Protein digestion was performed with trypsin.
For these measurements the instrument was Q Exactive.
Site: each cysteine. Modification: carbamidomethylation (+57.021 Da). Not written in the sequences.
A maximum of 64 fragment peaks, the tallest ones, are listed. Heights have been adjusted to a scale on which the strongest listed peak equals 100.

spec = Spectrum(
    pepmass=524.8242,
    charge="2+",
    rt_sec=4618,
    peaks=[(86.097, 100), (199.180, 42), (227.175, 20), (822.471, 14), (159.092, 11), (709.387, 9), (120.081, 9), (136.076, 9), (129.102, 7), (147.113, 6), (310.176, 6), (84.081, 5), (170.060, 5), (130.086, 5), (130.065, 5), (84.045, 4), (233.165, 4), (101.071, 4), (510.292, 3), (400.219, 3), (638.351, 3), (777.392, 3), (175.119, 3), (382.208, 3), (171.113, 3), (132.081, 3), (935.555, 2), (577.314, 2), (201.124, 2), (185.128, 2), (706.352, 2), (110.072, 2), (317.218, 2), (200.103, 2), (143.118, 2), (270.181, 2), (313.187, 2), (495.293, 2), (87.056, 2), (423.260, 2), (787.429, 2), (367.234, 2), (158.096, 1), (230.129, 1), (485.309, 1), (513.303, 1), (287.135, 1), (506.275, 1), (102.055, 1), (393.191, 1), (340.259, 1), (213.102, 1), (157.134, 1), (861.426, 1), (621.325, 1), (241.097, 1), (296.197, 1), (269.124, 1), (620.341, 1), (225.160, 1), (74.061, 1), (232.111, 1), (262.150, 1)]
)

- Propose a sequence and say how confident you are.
  ILLAQSLYK (99%)

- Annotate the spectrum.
  147.113 y1 | 310.176 y2 | 423.260 y3 | 510.292 y4 | 638.351 y5 | 709.387 y6 | 822.471 y7 | 935.555 y8 | 227.175 b2 | 340.259 b3 | 129.102 y1-18 | 130.086 y1-17 | 620.341 y5-18 | 621.325 y5-17 | 199.180 a2 | 157.134 LA-28 internal | 185.128 LA internal | 200.103 AQ internal | 201.124 SL internal | 269.124 AQS-18 internal | 287.135 AQS internal | 313.187 LAQ internal | 400.219 LAQS internal | 84.045 imm Q-17 | 84.081 imm K-17 | 86.097 imm L/I | 101.071 imm Q | 136.076 imm Y

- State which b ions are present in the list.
  b2 and b3.

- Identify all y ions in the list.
  y1, y2, y3, y4, y5, y6, y7 and y8.

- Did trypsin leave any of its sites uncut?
  None were missed.